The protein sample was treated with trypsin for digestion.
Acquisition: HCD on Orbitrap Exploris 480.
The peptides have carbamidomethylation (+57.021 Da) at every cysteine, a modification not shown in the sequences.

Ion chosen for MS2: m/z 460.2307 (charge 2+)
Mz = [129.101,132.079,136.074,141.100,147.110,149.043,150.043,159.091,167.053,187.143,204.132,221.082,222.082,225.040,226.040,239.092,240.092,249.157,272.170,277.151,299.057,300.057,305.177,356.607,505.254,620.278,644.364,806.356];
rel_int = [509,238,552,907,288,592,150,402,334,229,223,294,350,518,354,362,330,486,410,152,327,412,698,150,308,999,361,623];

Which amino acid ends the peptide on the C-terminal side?
Lysine (K)

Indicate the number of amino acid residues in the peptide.
Number of residues: 8.

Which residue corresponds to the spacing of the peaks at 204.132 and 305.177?
The residue matching the gap of 101.045 is threonine (T), residue mass 101.048.

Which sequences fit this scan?
  IWDAETGK - 0.99

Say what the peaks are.
y1-H2O 129.101, y1 147.110, immonium W 159.091, y2 204.132, a2 272.170, y3 305.177, y5 505.254, y6 620.278, y7 806.356

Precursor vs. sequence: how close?
The calculated m/z is 460.2296, so the error is +2.3 ppm.

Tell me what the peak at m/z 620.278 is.
That's y6 at m/z 620.278, in other words the last 6 residues (DAETGK), charge 1+.